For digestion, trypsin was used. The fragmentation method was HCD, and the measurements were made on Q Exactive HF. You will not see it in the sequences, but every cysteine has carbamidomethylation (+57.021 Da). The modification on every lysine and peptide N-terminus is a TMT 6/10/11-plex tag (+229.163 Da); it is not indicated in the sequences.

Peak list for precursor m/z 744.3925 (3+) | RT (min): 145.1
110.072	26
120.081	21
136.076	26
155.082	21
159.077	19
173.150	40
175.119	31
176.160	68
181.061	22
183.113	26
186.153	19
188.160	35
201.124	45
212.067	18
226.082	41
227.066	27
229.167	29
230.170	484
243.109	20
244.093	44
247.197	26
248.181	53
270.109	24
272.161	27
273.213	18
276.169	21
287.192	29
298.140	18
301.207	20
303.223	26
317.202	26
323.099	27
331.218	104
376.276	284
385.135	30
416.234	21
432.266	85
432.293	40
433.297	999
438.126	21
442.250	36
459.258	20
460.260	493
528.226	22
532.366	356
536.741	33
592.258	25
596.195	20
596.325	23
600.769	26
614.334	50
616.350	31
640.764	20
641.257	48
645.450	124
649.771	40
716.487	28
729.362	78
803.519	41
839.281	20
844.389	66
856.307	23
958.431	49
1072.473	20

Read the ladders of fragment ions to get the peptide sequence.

Precursor m/z 744.3925, charge 3+, neutral mass 2230.156 Da.

Start at 19.018 (water plus a proton) and follow the y series from the C-terminus:
y1 376.276: +357.258 = K(+229.16)
y2 433.297: +57.021 = G
y3 532.366: +99.069 = V
y4 645.450: +113.084 = L/I
y5 716.487: +71.037 = A
y6 803.519: +87.032 = S
Subtracting the last y ion from MH+: 1427.64 = residues not identified by this step

b ladder, starting at 1.007 for a proton, read from the N-terminus:
b1 331.218: +330.211 = T with the terminal +229.16
b2 460.260: +129.042 = E
b4 614.334: +154.074 = possibly G + P (order not shown)
b5 729.362: +115.028 = D
b6 844.389: +115.027 = D
b7 958.431: +114.042 = N
b8 1072.473: +114.042 = N

Across the two ladders, b 1072.473 to the complement of y 803.519: 356.18 = residues not identified by this step

The steps fix TE[154.074]DDNN[356.18]SALVGK, where a mass stands for residues that they leave open. Leu and Ile weigh the same, so both are written L.

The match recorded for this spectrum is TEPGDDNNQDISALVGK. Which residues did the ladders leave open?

154.074 = PG (calculated 154.074)
356.18 = QDI (calculated 356.170)
The peptide's calculated mass is 2230.148 Da.

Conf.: 0.99
Fragment assignments:
- y1, 376.276
- y2, 433.297
- y3, 532.366
- y4, 645.450
- y5, 716.487
- y6, 803.519
- b1, 331.218
- b2, 460.260
- b4, 614.334
- b5, 729.362
- b6, 844.389
- b7, 958.431
- b8, 1072.473
- b2-H2O, 442.250
- b4-H2O, 596.325
- a1, 303.223
- a2, 432.266
- int. PG, 155.082
- int. SA, 159.077
- int. IS-H2O, 183.113
- int. IS, 201.124
- int. NQ, 243.109
- int. QD, 244.093
- int. PGD, 270.109
- int. ISA, 272.161
- int. PGDD, 385.135
- tag ion, 230.170